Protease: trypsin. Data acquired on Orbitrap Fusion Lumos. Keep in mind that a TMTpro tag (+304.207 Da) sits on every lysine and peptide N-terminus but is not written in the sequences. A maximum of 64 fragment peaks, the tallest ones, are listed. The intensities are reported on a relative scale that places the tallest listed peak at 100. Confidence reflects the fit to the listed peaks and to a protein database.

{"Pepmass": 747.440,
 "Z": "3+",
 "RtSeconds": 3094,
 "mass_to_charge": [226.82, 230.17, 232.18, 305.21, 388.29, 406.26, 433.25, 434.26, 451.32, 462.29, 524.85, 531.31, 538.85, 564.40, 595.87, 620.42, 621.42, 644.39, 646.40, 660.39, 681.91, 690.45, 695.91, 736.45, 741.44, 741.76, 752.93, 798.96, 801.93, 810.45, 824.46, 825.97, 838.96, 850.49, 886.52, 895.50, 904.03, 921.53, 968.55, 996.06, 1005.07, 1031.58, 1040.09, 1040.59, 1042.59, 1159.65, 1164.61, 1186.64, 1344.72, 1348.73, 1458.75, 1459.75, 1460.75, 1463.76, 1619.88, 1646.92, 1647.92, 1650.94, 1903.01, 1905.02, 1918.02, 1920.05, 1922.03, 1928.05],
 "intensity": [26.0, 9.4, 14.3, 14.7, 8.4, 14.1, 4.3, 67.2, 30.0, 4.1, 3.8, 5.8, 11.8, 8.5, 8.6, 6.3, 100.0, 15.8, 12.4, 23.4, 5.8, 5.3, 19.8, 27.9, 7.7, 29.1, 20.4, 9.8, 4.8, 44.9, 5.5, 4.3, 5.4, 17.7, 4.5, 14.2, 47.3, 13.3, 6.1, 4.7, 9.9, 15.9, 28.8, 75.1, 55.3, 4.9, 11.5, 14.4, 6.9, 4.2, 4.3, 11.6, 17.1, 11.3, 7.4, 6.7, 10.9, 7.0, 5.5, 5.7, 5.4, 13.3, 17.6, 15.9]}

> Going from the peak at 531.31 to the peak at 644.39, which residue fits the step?
Observed 113.08, residue mass 113.08, matched to leucine or isoleucine (L/I).

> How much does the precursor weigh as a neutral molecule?
It comes to 2239.298 Da, via (m/z − 1.00728) × 3.

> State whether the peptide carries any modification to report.
Yes, deamidation on N9.

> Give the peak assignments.
y1 451.32, y2 564.40, y3 621.42, y4 736.45, y5 850.49, y6 921.53, y8 1164.61, y9^2 798.96, y11^2 904.03, b1 434.26, b2 531.31, b3 644.39, b4^2 538.85, b5^2 595.87, b6^2 660.39, b7^2 695.91, b8^2 752.93, b9 1619.88, b9^2 810.45, b10^2 838.96, b11^2 895.50, b9-NH3^2 801.93, a1 406.26, p-H2O^3 741.44, p-NH3^3 741.76, intact tag 305.21

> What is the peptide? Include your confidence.
EPIKNEANN[Deamidated]GLK - firm